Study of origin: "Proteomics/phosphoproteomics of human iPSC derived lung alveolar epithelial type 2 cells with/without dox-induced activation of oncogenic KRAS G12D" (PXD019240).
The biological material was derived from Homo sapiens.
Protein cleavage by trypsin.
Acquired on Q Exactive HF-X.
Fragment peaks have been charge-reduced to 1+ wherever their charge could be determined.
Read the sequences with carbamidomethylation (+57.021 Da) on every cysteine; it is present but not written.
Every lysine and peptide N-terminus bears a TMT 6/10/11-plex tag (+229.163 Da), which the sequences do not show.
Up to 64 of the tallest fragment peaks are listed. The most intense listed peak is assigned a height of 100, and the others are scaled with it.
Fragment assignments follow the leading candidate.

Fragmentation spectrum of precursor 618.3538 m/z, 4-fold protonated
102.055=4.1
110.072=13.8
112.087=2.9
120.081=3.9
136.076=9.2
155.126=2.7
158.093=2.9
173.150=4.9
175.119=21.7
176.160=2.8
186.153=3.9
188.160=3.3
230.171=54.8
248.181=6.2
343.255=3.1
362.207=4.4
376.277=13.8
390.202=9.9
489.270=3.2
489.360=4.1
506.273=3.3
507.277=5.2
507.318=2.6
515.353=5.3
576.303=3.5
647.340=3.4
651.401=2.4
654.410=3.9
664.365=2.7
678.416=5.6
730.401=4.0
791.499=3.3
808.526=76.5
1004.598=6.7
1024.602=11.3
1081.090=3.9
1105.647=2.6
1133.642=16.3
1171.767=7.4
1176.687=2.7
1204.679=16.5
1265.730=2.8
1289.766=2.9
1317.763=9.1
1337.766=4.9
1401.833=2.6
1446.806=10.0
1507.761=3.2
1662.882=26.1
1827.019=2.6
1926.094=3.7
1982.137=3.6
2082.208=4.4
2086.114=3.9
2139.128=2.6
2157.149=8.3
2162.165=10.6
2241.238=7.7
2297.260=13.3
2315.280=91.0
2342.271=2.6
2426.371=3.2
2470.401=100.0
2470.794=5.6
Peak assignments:
175.12  y(1) +R
808.53  y(4) +LYK
1024.60  y(6) +TD
1337.77  y(9) +ALE
1982.14  y(13)
390.20  b(1) +C
489.27  b(2) +V
576.30  b(3) +S
647.34  b(4) +A
1004.60  b(5) +K
1133.64  b(6) +E
1204.68  b(7) +A
1317.76  b(8) +L
1446.81  b(9) +E
1662.88  b(11) +TD
158.09  y(1)-17
515.35  y(2)-17
678.42  y(3)-17
791.50  y(4)-17
362.21  a(1)
1105.65  a(6)
1176.69  a(7)
1289.77  a(8)
2470.40  p
102.06  immonium E
112.09  immonium R-17
136.08  immonium Y
230.17  intact tag
Possible identities: {"CVSAKEALETDLYKR": "99%"}
PTMs: only the fixed ones | Calculated monoisotopic mass: 2469.3870 Da | Intensity explained: 61% | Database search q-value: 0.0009 | From protein: DNA repair protein XRCC4 (XRCC4, Q13426) | Order not fixed by the main ion series: T10-D11, L12-K14